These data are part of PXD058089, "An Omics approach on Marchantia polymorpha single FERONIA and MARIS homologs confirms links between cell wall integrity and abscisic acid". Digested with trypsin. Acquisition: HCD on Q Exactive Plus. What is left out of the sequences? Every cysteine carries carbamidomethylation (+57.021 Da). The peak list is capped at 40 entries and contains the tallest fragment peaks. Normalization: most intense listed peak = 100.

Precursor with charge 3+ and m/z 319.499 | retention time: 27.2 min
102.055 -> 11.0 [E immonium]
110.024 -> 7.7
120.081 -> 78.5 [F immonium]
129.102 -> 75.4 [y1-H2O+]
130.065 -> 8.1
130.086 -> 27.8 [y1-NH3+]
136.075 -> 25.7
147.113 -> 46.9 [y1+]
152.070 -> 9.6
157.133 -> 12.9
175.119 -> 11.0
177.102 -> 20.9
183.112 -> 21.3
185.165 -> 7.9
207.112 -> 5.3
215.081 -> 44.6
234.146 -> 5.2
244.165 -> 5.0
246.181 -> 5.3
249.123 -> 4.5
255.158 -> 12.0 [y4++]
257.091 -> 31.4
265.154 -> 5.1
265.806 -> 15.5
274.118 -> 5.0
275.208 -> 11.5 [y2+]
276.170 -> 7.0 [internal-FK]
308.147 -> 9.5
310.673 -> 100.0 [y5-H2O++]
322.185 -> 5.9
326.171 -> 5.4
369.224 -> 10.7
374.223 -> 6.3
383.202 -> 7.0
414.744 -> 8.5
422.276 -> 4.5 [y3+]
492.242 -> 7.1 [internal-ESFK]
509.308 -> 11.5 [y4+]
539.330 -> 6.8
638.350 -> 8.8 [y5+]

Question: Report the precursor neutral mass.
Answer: Mass (neutral) 955.475 Da, computed as (m/z − 1.00728) × 3.

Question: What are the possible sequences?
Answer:
* NGFESFKK, 99%

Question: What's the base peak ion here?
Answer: The signal at m/z 310.673 corresponds to y5-H2O++, namely the last 5 residues (ESFKK), charge 2+ after loss of water.